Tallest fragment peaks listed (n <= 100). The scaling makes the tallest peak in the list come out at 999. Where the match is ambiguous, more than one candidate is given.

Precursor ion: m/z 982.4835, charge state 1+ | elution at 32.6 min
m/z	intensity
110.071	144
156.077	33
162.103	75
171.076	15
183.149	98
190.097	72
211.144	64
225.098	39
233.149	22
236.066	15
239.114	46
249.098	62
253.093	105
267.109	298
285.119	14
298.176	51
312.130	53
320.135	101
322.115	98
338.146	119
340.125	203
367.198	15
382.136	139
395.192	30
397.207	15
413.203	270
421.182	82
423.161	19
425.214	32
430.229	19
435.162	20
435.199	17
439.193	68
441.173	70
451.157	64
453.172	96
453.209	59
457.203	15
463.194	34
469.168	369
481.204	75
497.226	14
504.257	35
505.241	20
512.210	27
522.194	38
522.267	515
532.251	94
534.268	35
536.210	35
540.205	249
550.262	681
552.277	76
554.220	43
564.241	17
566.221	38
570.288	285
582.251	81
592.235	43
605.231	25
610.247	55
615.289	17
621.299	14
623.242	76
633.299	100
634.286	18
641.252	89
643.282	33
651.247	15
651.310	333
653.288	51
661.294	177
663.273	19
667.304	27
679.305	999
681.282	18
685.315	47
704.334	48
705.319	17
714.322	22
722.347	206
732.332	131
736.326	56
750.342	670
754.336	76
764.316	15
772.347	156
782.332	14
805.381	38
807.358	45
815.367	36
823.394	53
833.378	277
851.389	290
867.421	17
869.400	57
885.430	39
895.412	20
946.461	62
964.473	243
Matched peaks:
233.149 → y2+
570.288 → y5+
685.315 → y6+
772.347 → y7+
885.430 → y8+
211.144 → b2+
298.176 → b3+
413.203 → b4+
550.262 → b5+
679.305 → b6+
750.342 → b7+
851.389 → b8+
552.277 → y5-H2O+
667.304 → y6-H2O+
754.336 → y7-H2O+
867.421 → y8-H2O+
395.192 → b4-H2O+
532.251 → b5-H2O+
661.294 → b6-H2O+
732.332 → b7-H2O+
833.378 → b8-H2O+
183.149 → a2+
522.267 → a5+
651.310 → a6+
722.347 → a7+
823.394 → a8+
964.473 → precursor-H2O+
225.098 → int. DH-CO
239.114 → int. HE-CO
249.098 → int. HE-H2O
253.093 → int. DH
267.109 → int. HE
320.135 → int. HEA-H2O
322.115 → int. SDH-H2O
338.146 → int. HEA
340.125 → int. SDH
382.136 → int. DHE
439.193 → int. HEAT
453.172 → int. DHEA
453.209 → int. ISDH
469.168 → int. SDHE
110.071 → imm(H)
Putative peptide: PISDHEATL
Est. probability: 50%
Other candidates: PLSDHEATL (prob. 50%)

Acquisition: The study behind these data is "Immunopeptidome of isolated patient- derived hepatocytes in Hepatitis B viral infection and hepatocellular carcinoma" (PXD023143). The sample originates from Homo sapiens. Experimental condition: extract: HLA-I bound peptides (immunoprecipitation). The peptides under study were measured in the absence of a protease digestion step. Fragmentation by HCD; spectra measured on Orbitrap Fusion Lumos.